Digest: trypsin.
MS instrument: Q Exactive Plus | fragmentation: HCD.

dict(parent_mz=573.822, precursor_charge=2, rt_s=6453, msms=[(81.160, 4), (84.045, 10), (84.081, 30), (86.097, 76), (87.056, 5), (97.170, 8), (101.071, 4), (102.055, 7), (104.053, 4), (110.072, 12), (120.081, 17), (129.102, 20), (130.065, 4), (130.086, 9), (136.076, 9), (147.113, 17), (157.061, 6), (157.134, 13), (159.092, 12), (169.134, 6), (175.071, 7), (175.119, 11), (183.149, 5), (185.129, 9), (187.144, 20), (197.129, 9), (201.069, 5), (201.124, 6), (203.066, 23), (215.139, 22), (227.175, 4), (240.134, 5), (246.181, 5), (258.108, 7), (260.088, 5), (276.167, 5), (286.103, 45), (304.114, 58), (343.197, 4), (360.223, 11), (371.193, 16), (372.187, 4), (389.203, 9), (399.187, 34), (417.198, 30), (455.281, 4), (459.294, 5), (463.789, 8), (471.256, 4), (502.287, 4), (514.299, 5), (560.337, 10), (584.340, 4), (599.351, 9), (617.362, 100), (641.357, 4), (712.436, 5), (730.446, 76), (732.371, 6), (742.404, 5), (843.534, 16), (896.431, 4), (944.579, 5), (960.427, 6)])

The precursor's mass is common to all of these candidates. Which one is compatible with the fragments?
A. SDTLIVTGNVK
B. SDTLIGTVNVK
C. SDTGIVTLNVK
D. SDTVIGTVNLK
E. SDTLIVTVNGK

Option B: SDTLIGTVNVK. Matched b and y ions stand at 10 for A, 12 for B, 7 for C, 5 for D and 8 for E.

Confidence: 99%
Ions assigned: 84.08 is imm K-NH3, 86.10 is imm L/I, 87.06 is imm N, 129.10 is y(1)-H2O, 130.09 is y(1)-NH3, 147.11 is y(1), 175.07 is a(2), 187.14 is int(TL-CO), 197.13 is int(TL-H2O), 201.12 is int(TV), 203.07 is b(2), 215.14 is int(TL), 227.18 is int(LI), 246.18 is y(2), 286.10 is b(3)-H2O, 304.11 is b(3), 343.20 is y(3)-NH3, 360.22 is y(3), 372.19 is int(GTVN), 389.20 is a(4), 399.19 is b(4)-H2O, 417.20 is b(4), 459.29 is y(4), 463.79 is y(9)-H2O 2+, 560.34 is y(5), 599.35 is y(6)-H2O, 617.36 is y(6), 712.44 is y(7)-H2O, 730.45 is y(7), 843.53 is y(8), 944.58 is y(9)